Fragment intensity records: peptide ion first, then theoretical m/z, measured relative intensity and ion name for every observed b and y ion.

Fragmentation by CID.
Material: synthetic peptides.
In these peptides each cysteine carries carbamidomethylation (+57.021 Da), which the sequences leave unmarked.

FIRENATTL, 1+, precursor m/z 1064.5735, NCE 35
417.261;55 b3
519.277;5 y5
546.303;64 b4
660.346;56 b5
731.383;31 b6
804.421;61 y7
832.431;36 b7
917.505;22 y8
933.479;100 b8

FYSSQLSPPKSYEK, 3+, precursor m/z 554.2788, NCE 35
311.139;8 b2
424.729;4 y7^2
468.245;2 y8^2
524.787;2 y9^2
588.817;1 y10^2
632.333;3 y11^2
675.849;100 y12^2
757.380;11 y13^2
848.451;1 y7

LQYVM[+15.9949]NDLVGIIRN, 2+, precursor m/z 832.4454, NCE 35
242.150;4 b2
289.162;12 y2
402.246;41 y3
405.213;12 b3
504.282;6 b4
515.330;9 y4
572.352;100 y5
580.808;3 y10^2
651.317;6 b5
671.420;29 y6
711.874;29 y12^2
765.360;4 b6
766.419;30 b13^2
775.903;5 y13^2
784.504;17 y7
880.387;9 b7
899.531;12 y8
993.471;11 b8
1013.574;23 y9
1092.539;40 b9
1149.561;6 b10
1160.609;38 y10
1259.678;22 y11
1262.645;36 b11
1375.729;17 b12
1422.741;32 y12

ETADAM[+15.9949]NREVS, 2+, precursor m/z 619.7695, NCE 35
205.118;2 y2
231.098;5 b2
302.135;2 b3
417.162;3 b4
488.199;2 b5
490.262;3 y4
504.724;7 y9^2
517.714;23 b9^2
567.248;100 b10^2
604.305;6 y5
751.340;5 y6
822.377;6 y7
905.378;3 b8
937.404;5 y8
1008.441;9 y9
1034.421;8 b9

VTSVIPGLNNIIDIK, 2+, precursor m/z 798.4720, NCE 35
375.224;1 y3
387.224;3 b4
500.308;13 b5
548.822;7 y10^2
605.364;4 y11^2
698.414;2 y13^2
748.938;1 y14^2
767.466;3 b8
829.478;3 y7
999.583;3 y9
1096.636;100 y10
1108.636;1 b11
1209.720;6 y11
1221.720;2 b12
1449.831;2 b14

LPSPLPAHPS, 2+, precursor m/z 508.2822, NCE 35
203.103;34 y2
211.144;20 b2
298.176;29 b3
311.171;6 y6^2
340.162;8 y3
359.698;25 y7^2
395.229;8 b4
403.214;35 y8^2
407.235;6 b8^2
411.199;2 y4
451.740;100 y9^2
455.761;3 b9^2
605.366;1 b6
621.336;8 y6
676.403;3 b7
718.388;68 y7
805.420;46 y8
813.462;45 b8
902.473;5 y9

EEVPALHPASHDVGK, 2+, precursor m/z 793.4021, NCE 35
259.092;2 b2
303.203;7 y3
358.161;2 b3
418.230;3 y4
437.227;3 b8^2
474.238;2 y9^2
530.780;1 y10^2
555.289;2 y5
566.299;2 y11^2
614.825;100 y12^2
639.335;7 b6
642.321;6 y6
664.359;44 y13^2
691.839;7 b13^2
713.358;5 y7
720.349;9 b14^2
728.881;9 y14^2
776.394;32 b7
810.410;62 y8
873.446;2 b8
944.484;2 b9
947.469;31 y9
1031.516;1 b10
1060.553;6 y10
1131.591;3 y11
1168.575;2 b11
1228.643;21 y12
1283.601;12 b12
1382.670;4 b13
1439.691;1 b14